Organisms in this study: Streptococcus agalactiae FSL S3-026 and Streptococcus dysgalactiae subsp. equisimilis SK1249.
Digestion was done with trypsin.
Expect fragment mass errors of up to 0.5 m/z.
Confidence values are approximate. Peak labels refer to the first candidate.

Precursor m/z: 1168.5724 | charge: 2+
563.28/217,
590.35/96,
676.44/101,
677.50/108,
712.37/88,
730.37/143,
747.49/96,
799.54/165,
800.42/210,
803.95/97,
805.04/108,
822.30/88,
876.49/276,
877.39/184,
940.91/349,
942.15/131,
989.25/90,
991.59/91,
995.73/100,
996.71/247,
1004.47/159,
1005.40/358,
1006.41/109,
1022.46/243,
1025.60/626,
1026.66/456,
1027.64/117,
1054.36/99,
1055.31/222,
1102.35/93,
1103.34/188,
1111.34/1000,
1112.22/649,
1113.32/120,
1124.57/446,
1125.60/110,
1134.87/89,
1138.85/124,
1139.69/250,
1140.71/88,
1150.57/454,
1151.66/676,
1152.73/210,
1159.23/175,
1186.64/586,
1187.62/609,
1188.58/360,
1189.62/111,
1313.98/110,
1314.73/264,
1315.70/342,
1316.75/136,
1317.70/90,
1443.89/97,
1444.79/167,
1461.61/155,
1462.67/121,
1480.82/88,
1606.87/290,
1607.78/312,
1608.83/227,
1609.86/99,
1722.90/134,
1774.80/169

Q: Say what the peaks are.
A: 1111.34 = y20^2+ | 1186.64 = y11 | 1150.57 = b10 | 1005.40 = b9-17 | 940.91 = y17^2+ | 1607.78 = y14 iso1 | 1606.87 = y14 | 876.49 = y8 | 1314.73 = y12 | 1022.46 = b9 | 563.28 = y5 | 877.39 = y8 iso1 | 1004.47 = b9-18 or y18^2+ | 730.37 = b7 or y7-17 | 1006.41 = b9-17 iso1 | 676.44 = y6 | 803.95 = y14^2+ | 1443.89 = y13 | 747.49 = y7 | 712.37 = b7-18

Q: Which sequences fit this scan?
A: DNVQGTDYEKPVNEAITSVEK
Estimated probability: 99%

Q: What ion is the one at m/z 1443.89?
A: The peak at m/z 1443.89 is assigned to y13, which represents the last 13 residues (EKPVNEAITSVEK), charge 1+.

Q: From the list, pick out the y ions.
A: y5, y6, y7, y8, y11, y12, y13, y14, y17 and y20.

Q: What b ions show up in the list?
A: b9 and b10.